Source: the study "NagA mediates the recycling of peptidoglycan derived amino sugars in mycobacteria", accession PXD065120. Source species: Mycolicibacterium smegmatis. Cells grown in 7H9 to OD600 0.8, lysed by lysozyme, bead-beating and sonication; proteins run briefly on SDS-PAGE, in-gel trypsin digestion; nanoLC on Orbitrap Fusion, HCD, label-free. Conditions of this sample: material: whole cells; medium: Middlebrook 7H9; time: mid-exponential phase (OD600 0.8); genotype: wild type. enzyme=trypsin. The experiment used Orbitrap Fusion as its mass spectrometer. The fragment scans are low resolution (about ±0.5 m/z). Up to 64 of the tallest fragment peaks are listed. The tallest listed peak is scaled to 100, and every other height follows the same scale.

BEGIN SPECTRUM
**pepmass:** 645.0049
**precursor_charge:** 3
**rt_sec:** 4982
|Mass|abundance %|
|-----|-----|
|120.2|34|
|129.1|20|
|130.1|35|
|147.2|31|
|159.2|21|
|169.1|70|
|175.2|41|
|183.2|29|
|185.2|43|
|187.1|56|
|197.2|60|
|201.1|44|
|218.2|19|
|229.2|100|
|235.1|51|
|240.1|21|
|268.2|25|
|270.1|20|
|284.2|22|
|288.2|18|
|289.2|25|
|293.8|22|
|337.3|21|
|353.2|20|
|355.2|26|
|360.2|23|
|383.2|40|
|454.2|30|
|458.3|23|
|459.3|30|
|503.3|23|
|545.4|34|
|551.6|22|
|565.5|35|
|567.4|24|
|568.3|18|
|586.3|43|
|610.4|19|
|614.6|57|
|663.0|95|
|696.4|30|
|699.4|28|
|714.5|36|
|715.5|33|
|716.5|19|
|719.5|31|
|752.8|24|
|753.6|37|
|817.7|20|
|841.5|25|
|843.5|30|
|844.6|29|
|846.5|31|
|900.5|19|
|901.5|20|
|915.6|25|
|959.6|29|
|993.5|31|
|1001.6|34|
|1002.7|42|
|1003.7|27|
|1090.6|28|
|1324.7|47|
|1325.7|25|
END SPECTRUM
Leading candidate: LDAPVIPHMGWNVVDAAK
Conf.: 99%
Close rivals: none
Mods: none; Chemical formula: C88H137N23O24S; Cleavages seen: 11 of 17; From protein: Imidazole glycerol phosphate synthase subunit HisH (hisH, I7FDK3); Organism: Mycolicibacterium smegmatis; Observed mass: 1931.993 Da
Fragment ions:
229.2: b2
663.0: y12(2+)
614.6: y11(2+)
1324.7: y12
201.1: a2
147.2: y1
719.5: y13(2+)
843.5: b8
959.6: y9
699.4: y7-17
1090.6: y10
1325.7: y12 13C
289.2: y3
503.3: y5
159.2: Imm-W
901.5: y17-18(2+)
129.1: y1-18
817.7: y15(2+)
218.2: y2